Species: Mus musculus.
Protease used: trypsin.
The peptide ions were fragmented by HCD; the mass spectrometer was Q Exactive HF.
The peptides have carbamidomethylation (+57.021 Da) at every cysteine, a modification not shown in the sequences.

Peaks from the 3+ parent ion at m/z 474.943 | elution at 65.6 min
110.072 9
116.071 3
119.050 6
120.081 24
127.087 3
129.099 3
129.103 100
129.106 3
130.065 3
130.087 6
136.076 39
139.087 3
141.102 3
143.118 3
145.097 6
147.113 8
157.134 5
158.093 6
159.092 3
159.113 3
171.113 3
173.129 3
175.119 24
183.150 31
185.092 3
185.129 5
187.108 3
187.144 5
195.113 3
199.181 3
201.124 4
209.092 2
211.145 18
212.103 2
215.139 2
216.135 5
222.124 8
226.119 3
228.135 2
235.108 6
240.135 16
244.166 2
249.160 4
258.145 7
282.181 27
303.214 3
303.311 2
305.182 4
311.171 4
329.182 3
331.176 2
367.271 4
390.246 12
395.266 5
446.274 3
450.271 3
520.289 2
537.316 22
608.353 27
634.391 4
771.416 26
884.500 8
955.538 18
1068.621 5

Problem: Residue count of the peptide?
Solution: Its length is 12 residues.

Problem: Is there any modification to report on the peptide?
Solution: None.

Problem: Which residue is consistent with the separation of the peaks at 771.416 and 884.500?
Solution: A residue mass of 113.084, that of leucine or isoleucine (L/I), matches the observed gap of 113.084.

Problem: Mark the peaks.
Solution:
* 120.081 = F immonium
* 136.076 = Y immonium
* 157.134 = int(LA-CO)
* 158.093 = y1-NH3
* 175.119 = y1
* 183.150 = int(PL-CO)
* 185.129 = int(LA)
* 211.145 = int(PL)
* 216.135 = int(SK)
* 235.108 = int(YA)
* 240.135 = b2-H2O
* 258.145 = b2
* 282.181 = int(PLA)
* 303.214 = y2
* 390.246 = y3
* 395.266 = int(PLAL)
* 450.271 = b4-H2O
* 520.289 = y4-NH3
* 537.316 = y4
* 608.353 = y5
* 634.391 = b6-H2O
* 771.416 = y6
* 884.500 = y7
* 955.538 = y8
* 1068.621 = y9

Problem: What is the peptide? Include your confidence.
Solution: EKPLALYAFSKR (confidence 0.99)